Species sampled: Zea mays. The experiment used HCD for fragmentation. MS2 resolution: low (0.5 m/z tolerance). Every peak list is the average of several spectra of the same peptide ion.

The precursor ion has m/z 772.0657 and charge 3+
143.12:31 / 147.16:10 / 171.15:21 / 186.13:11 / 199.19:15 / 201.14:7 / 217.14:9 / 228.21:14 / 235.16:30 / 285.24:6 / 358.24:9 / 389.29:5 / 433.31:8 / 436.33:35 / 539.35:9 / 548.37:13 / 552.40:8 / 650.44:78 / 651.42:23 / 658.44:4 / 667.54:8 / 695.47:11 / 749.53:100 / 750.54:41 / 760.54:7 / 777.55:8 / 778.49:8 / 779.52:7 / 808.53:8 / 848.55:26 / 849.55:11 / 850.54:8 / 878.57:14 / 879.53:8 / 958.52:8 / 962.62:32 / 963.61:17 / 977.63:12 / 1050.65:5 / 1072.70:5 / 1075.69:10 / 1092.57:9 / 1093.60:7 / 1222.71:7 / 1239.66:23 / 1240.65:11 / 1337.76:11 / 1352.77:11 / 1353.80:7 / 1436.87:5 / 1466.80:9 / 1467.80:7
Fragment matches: 436.33 y3; 650.44 y5; 749.53 y6; 848.55 y7; 962.62 y8; 1075.69 y9; 1222.71 y10; 1337.76 y11; 1436.87 y12; 878.57 b8; 977.63 b9; 1092.57 b10; 1239.66 b11; 1352.77 b12; 1466.80 b13; 147.16 a2; 389.29 a4; 651.42 y5 isotope; 750.54 y6 isotope; 849.55 y7 isotope; 879.53 b8 isotope; 963.61 y8 isotope; 1093.60 b10 isotope; 1240.65 b11 isotope; 1353.80 b12 isotope; 1467.80 b13 isotope
Best candidate: SSELQPHVVN[Deamidated]FLNVVVDNFR [secure]
Elemental formula: C104H160N28O32
Calculated monoisotopic mass: 2313.1753 Da
Intensity explained: 65%